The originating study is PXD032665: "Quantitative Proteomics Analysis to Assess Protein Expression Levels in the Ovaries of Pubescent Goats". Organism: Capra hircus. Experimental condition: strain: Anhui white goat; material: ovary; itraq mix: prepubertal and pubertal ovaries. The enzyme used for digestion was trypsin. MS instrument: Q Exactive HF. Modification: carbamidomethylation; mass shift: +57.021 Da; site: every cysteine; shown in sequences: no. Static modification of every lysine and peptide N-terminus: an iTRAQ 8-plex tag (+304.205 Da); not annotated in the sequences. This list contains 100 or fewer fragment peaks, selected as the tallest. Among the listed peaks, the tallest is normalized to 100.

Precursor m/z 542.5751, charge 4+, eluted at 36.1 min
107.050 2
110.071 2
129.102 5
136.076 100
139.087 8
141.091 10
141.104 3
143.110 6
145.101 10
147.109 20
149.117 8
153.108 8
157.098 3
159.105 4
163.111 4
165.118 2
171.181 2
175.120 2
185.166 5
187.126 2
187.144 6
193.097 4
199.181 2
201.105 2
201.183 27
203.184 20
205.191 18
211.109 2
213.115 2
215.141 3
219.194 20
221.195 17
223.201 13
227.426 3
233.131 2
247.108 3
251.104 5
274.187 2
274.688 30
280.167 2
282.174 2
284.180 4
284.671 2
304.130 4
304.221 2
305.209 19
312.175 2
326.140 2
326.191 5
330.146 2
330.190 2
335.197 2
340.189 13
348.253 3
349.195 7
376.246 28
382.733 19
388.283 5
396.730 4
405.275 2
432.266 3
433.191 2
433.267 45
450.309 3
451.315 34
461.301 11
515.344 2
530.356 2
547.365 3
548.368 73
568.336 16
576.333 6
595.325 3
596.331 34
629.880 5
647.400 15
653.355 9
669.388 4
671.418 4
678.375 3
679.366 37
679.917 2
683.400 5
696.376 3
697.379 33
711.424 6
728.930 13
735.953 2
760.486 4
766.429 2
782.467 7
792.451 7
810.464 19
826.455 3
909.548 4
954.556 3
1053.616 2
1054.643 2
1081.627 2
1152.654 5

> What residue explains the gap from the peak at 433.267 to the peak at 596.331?
The gap is 163.064, which matches tyrosine (Y), residue mass 163.063.

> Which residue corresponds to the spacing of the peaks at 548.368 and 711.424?
The gap amounts to 163.056; the matching residue is tyrosine (Y) at residue mass 163.063.

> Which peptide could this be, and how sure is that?
AGYTLVKDYPK
ID confidence: high

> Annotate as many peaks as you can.
451.315,y1 +K
548.368,y2 +P
274.688,y2 2+
711.424,y3 +Y
826.455,y4 +D
629.880,y5 2+ +K
735.953,y7 2+ +LV
376.246,b1 +A
433.267,b2 +G
596.331,b3 +Y
697.379,b4 +T
810.464,b5 +L
671.418,b7 2+ +VK
728.930,b8 2+ +D
530.356,y2-H2O
679.366,b4-H2O
792.451,b5-H2O
348.253,a1
405.275,a2
568.336,a3
782.467,a5
647.400,internal-VKD
760.486,internal-LVKD
136.076,Imm-Y
305.209,whole tag